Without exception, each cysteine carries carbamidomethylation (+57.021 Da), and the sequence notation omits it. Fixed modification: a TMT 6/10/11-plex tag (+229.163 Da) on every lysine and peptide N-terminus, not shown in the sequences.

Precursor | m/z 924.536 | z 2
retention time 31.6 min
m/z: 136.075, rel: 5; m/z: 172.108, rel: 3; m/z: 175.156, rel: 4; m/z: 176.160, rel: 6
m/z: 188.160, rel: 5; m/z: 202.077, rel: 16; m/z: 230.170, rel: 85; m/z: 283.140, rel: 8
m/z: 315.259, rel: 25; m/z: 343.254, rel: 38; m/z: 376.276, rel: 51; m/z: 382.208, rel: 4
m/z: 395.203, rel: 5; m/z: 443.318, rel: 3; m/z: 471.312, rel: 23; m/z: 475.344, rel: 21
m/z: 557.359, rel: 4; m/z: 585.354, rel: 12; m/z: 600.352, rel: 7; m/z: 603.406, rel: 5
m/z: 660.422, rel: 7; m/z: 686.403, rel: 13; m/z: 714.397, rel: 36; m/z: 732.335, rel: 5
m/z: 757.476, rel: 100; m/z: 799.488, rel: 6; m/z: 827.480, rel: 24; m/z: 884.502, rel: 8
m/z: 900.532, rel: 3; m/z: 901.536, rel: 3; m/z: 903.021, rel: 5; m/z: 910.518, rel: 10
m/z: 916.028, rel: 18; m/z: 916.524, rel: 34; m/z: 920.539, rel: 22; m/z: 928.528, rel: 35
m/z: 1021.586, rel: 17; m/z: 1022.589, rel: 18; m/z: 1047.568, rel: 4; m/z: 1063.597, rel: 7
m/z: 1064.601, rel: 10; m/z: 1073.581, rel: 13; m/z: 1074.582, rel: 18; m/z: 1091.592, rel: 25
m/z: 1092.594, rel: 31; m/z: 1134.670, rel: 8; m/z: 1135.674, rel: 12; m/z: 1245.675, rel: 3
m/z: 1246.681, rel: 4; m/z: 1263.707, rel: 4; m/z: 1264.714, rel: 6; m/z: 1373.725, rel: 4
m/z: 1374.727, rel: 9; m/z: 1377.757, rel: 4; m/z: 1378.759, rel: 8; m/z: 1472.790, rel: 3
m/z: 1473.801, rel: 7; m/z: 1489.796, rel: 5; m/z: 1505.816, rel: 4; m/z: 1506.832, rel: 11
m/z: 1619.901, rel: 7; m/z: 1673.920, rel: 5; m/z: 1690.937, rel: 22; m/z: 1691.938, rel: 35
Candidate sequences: {"IQNELTYPGQVK": "near certain"}
Modifications: only the fixed ones; Explained intensity: 78%; Measured neutral mass: 1847.057 Da; Order taken from the database: none
Interpreted peaks:
376.276: y1
475.344: y2
603.406: y3
660.422: y4
757.476: y5
920.539: y6
1021.586: y7
1134.670: y8
1263.707: y9
1377.757: y10
1505.816: y11
343.254: b1
471.312: b2
585.354: b3
714.397: b4
827.480: b5
928.528: b6
1091.592: b7
1245.675: b9
1373.725: b10
1472.790: b11
1246.681: y9-NH3
910.518: b6-H2O
1073.581: b7-H2O
315.259: a1
443.318: a2
557.359: a3
686.403: a4
799.488: a5
900.532: a6
1063.597: a7
916.028: precursor-NH3(2+)
283.140: internal-PGQ
382.208: internal-PGQV
136.075: imm(Y)
230.170: cleaved tag
901.536: a6 M+1
916.524: precursor-NH3(2+) M+1
1022.589: y7 M+1
1092.594: b7 M+1
1264.714: y9 M+1

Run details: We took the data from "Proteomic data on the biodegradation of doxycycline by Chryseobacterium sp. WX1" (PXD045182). Species sampled: Chryseobacterium sp. P567. Experimental condition: strain: WX1; material: cells; time: 24 h; medium: doxycycline degradation medium. The enzyme used for digestion was trypsin. Mass spectrometer: Orbitrap Exploris 480. Fragmentation method: HCD.